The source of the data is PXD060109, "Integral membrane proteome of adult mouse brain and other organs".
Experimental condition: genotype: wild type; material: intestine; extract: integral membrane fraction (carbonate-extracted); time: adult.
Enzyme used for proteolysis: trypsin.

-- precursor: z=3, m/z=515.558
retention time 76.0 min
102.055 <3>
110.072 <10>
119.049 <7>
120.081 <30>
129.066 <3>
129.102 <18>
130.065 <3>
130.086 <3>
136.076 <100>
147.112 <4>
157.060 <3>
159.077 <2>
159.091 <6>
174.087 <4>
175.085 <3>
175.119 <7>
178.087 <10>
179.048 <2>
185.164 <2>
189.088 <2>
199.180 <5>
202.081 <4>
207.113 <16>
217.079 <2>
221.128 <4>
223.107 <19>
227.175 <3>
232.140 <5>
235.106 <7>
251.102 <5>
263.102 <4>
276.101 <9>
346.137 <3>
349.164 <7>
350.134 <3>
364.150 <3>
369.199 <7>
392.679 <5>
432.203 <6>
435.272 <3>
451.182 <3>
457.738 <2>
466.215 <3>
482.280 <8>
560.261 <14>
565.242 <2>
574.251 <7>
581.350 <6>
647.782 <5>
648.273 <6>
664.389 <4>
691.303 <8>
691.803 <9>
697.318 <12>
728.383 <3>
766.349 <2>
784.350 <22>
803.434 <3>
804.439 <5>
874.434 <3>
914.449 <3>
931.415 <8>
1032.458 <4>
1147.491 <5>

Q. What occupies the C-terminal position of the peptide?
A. That is cysteine (C).

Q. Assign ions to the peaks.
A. 179.048 is y1+ +C(cam); 276.101 is y2+ +P; 432.203 is y3+ +R; 560.261 is y4+ +Q; 697.318 is y5+ +H; 349.164 is y5++; 784.350 is y6+ +S; 392.679 is y6++; 931.415 is y7+ +F; 466.215 is y7++; 1032.458 is y8+ +T; 1147.491 is y9+ +D; 574.251 is y9++; 647.782 is y10++ +F; 691.303 is y11++ +S; 251.102 is b2+ +YS; 766.349 is y6-H2O+; 565.242 is y9-H2O++; 223.107 is a2+; 207.113 is int. SF-CO; 235.106 is int. SF; 263.102 is int. FD; 346.137 is int. FDT-H2O; 350.134 is int. SFD; 364.150 is int. FDT; 451.182 is int. SFDT; 110.072 is Imm-H; 120.081 is Imm-F; 136.076 is Imm-Y; 691.803 is y11++ isotope

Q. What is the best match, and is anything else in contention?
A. YSFDTFSHQRPC(cam)
ID confidence: firm, 99%

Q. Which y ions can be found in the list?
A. y1, y2, y3, y4, y5, y6, y7, y8, y9, y10 and y11.